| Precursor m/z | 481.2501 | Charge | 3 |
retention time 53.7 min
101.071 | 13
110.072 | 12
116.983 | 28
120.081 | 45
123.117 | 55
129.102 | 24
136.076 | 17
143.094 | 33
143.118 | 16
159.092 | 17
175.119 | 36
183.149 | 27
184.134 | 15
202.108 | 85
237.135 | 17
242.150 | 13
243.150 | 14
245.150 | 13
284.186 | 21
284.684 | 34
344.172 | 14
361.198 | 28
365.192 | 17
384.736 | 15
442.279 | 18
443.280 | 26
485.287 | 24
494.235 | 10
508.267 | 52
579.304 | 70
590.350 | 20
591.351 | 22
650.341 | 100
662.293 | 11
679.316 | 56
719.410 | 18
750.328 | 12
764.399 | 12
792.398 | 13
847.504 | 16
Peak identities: [(101.071, "imm(Q)"), (110.072, "imm(H)"), (120.081, "imm(F)"), (159.092, "imm(W)"), (175.119, "y1"), (237.135, "b2"), (242.150, "int GLA"), (344.172, "y2-NH3"), (361.198, "y2"), (365.192, "b3"), (494.235, "b4"), (508.267, "y3"), (579.304, "y4"), (650.341, "y5"), (662.293, "b6-NH3"), (679.316, "b6"), (792.398, "b7")]
First choice: VHQEQGLAAFWR
Estimated probability: 99%
Alternatives: none
Molecular formula: C66H96N20O17
Protein's organism: Ectocarpus siliculosus
Observed mass: 1440.728 Da
Residues the ladder does not order: V1-H2, Q5-G6

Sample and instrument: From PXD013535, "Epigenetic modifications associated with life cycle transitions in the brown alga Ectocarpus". Sample source (organism): Ectocarpus siliculosus. Sample details: strain: Ec32; material: histones from isolated nuclei; extract: acid-extracted histones, SDS-PAGE gel band, protease digest. Proteins were proteolysed with trypsin. The spectra come from Q Exactive HF-X, and fragmentation was by HCD.